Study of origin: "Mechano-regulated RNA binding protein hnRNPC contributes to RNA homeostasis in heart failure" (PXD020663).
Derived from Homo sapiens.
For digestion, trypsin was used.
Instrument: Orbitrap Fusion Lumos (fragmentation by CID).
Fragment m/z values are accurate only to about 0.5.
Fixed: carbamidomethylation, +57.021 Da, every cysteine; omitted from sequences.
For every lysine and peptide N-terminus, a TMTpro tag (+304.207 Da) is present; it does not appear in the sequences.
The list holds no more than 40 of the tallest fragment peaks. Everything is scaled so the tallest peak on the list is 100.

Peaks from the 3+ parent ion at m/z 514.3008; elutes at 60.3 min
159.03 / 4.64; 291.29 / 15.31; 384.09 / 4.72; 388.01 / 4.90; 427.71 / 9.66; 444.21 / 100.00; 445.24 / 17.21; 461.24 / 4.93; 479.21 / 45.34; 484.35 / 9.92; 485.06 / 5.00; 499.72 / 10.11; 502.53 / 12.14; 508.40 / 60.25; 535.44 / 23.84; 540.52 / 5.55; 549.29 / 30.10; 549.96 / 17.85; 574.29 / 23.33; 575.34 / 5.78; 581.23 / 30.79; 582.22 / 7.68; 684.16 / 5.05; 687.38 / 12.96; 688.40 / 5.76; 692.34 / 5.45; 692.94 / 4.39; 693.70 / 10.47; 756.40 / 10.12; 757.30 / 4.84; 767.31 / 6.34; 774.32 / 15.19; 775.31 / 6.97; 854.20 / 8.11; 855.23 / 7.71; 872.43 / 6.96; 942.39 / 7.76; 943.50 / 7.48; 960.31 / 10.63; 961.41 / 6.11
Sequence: VGILSWHPTAR [high, 99%]
Chemical formula: C65[13C]7H114N18[15N]2O17
Calculated mass: 1539.8846 Da
Error: -2.6 ppm
Backbone bonds with an ion: 6 of 10
Protein: Coronin-6 (CORO6, Q6QEF8)
Position in protein: 134-144
Explained peaks: 159.03 is imm W, 291.29 is y(5)^2+, 384.09 is y(6)^2+, 427.71 is y(7)^2+, 444.21 is y(4), 445.24 is y(4) isotope, 461.24 is b(2), 484.35 is y(8)^2+, 508.40 is p-18^3+, 549.29 is b(7)^2+, 574.29 is b(3), 575.34 is b(3) isotope, 581.23 is y(5), 582.22 is y(5) isotope, 687.38 is b(4), 688.40 is b(4) isotope, 756.40 is b(5)-18, 757.30 is b(5)-18 isotope, 767.31 is y(6), 774.32 is b(5), 775.31 is b(5) isotope, 854.20 is y(7), 942.39 is b(6)-18